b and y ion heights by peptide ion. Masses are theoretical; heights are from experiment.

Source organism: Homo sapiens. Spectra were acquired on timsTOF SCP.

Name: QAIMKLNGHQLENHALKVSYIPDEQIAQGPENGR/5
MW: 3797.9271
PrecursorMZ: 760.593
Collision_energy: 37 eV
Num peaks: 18
313.187 51 b3
346.183 31 y3
444.228 33 b4
471.244 24 y9(2+)
475.226 48 y4
497.269 50 b9(2+)
572.279 81 y5
629.300 100 y6
682.361 26 b12(2+)
685.407 14 b6
705.834 19 y13(2+)
739.383 28 b13(2+)
757.359 49 y7
762.376 50 y14(2+)
807.912 41 b14(2+)
828.396 10 y8
941.480 44 y9
1069.538 13 y10

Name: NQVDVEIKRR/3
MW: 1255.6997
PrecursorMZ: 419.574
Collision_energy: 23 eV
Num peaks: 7
243.109 38 b2
286.703 62 y4(2+)
400.759 40 y6(2+)
458.272 61 y7(2+)
507.806 100 y8(2+)
571.836 32 y9(2+)
572.399 28 y4

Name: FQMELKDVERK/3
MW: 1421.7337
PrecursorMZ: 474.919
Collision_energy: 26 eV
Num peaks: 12
303.214 58 y2
387.727 39 y6(2+)
432.257 56 y3
444.269 32 y7(2+)
508.790 59 y8(2+)
531.325 53 y4
574.311 100 y9(2+)
638.340 45 y10(2+)
646.352 53 y5
774.447 27 y6
887.531 14 y7
1016.573 27 y8

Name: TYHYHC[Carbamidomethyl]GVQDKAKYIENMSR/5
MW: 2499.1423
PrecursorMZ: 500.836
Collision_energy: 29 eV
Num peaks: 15
262.151 41 y2
283.124 51 b4(2+)
393.191 27 y3
402.177 46 b3
431.669 80 b6(2+)
460.179 95 b7(2+)
507.234 97 y4
520.763 80 y8(2+)
565.241 82 b4
620.329 65 y10(2+)
636.277 76 y5
702.299 11 b5
749.361 46 y6
794.870 100 b13(2+)
912.424 32 y7

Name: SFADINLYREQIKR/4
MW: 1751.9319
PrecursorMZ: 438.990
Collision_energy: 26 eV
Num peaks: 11
415.254 96 y6(2+)
416.298 70 y3
421.172 97 b4
496.785 100 y7(2+)
534.256 45 b5
544.357 43 y4
553.327 91 y8(2+)
610.349 83 y9(2+)
666.891 55 y10(2+)
673.399 93 y5
724.404 81 y11(2+)

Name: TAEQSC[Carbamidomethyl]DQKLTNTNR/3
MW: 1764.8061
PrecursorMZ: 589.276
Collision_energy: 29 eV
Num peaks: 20
289.162 39 y2
302.135 28 b3
390.210 33 y3
423.743 29 y7(2+)
430.193 32 b4
487.773 40 y8(2+)
504.252 100 y4
517.225 11 b5
545.286 23 y9(2+)
605.300 71 y5
625.301 41 y10(2+)
668.817 30 y11(2+)
718.384 26 y6
732.847 45 y12(2+)
796.354 25 b14(2+)
797.368 36 y13(2+)
832.886 27 y14(2+)
846.479 14 y7
974.538 19 y8
1089.565 20 y9